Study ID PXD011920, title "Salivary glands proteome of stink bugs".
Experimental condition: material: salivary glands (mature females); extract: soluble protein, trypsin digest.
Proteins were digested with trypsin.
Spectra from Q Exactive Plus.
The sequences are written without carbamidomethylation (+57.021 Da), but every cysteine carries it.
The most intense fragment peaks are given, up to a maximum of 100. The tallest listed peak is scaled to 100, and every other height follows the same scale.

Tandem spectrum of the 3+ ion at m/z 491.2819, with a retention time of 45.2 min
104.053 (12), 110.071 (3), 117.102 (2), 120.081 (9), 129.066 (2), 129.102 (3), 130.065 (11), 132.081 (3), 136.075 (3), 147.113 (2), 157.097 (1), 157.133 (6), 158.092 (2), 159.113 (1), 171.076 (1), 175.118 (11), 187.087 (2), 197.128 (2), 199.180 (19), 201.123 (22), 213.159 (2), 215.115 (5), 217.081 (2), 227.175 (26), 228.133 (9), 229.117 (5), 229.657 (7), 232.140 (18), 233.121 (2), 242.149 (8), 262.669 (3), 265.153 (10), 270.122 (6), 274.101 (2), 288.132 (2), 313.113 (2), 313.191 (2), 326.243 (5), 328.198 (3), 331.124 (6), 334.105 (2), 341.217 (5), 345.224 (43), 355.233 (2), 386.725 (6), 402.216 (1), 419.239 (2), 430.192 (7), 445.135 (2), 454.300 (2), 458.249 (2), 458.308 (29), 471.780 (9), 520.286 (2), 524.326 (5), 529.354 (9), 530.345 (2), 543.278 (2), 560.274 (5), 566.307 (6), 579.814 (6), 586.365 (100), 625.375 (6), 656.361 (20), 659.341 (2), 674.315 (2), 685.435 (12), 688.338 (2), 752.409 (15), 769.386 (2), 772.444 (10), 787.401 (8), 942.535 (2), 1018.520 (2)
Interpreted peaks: 104.053 [immonium M], 129.066 [int GA], 129.102 [int VG-CO], 157.097 [int VG], 158.092 [y1-NH3], 175.118 [y1], 199.180 [a2], 213.159 [int LV], 215.115 [y2-NH3], 227.175 [b2], 228.133 [int VQ], 229.657 [y4²⁺], 232.140 [y2], 242.149 [int GAI], 313.113 [int QSD-H2O], 326.243 [b3], 328.198 [y3-NH3], 331.124 [int QSD], 334.105 [int SDM], 341.217 [int LVQ], 345.224 [y3], 355.233 [int GAII], 430.192 [int VQSD], 454.300 [b4], 458.308 [y4], 586.365 [y6], 656.361 [b6], 685.435 [y7], 769.386 [b7-H2O], 787.401 [b7]
Match: ILVQSDMVGAIIGR 80%; or LLVQSDMVGAIIGR 15%